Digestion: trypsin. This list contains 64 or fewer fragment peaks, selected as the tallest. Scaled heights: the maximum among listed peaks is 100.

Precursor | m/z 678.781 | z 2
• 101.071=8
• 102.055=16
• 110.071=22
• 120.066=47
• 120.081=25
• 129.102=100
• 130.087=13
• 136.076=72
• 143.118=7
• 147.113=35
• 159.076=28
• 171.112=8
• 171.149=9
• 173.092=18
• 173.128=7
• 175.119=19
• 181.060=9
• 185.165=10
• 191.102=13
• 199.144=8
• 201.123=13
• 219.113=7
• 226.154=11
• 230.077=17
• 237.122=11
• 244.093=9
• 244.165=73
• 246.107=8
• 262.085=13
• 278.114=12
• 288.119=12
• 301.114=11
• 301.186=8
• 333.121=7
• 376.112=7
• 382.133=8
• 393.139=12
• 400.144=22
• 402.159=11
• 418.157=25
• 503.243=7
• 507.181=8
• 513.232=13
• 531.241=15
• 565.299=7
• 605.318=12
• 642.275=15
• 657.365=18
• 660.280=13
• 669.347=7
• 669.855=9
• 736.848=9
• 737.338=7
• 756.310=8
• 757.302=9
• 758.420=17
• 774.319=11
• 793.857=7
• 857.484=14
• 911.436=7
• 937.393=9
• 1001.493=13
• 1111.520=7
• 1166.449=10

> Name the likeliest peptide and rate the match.
TGSGDIENYNDAT [0.99]

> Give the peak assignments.
120.066 y1 +T | 191.102 y2 +A | 159.076 b2 +TG | 246.107 b3 +S | 418.157 b5 +GD | 531.241 b6 +I | 660.280 b7 +E | 774.319 b8 +N | 937.393 b9 +Y | 1166.449 b11 +ND | 102.055 y1-H2O | 173.092 y2-H2O | 288.119 y3-H2O | 402.159 y4-H2O | 400.144 b5-H2O | 513.232 b6-H2O | 642.275 b7-H2O | 756.310 b8-H2O | 757.302 b8-NH3 | 503.243 a6 | 301.114 internal-NDA | 393.139 internal-YND | 507.181 internal-NYND | 136.076 immonium Y

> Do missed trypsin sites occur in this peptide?
No missed cleavages.

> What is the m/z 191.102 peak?
Ion y2 is the peak at m/z 191.102: the last 2 residues (AT), charge 1+.